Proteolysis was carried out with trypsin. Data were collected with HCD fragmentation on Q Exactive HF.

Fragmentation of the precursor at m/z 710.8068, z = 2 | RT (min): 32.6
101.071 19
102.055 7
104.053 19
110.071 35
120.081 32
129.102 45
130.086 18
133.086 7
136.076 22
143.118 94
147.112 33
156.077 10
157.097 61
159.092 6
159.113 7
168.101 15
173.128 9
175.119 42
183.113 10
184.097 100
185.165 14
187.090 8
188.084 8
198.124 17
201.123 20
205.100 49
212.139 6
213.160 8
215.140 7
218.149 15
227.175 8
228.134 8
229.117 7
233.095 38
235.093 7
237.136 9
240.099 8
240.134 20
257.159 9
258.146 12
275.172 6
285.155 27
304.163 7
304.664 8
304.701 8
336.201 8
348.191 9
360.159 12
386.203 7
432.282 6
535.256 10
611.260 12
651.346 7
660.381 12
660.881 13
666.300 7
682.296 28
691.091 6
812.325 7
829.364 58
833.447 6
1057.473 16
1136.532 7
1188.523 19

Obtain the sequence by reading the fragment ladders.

The precursor ion at m/z 710.8068 carries charge 2+, so its neutral mass is 1419.599 Da.

y fragments, read from the C-terminus, starting with one water and one proton (19.018):
y1 175.119: +156.101 = R
y2 304.163: +129.044 = E
y4 611.260: +307.097 = a gap, perhaps C(+57.02) + F
y5 682.296: +71.036 = A
y6 829.364: +147.068 = F
y? 1057.473: +228.109 = a gap, perhaps D + L/I, or E + V, or M + P
y? 1188.523: +131.050 = M
From the last y ion to the whole peptide (MH+): 232.08 = a gap, perhaps M + T

That gives [232.08]M[228.109]FA[307.097]ER; these steps do not settle the rest.

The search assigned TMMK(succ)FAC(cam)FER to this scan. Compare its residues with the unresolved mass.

- TM: calculated 232.088, observed 232.08
- K(succ): calculated 228.111, observed 228.109
- C(cam)F: calculated 307.099, observed 307.097
Total: 1419.599 Da calculated, 1419.599 Da from the precursor.

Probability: 90%
Explained peaks: 829.36 (y6), 205.10 (a2), 175.12 (y1), 233.10 (b2), 120.08 (imm F), 682.30 (y5), 1188.52 (y8), 104.05 (imm M), 1057.47 (y7), 611.26 (y4), 102.06 (imm E), 304.16 (y2)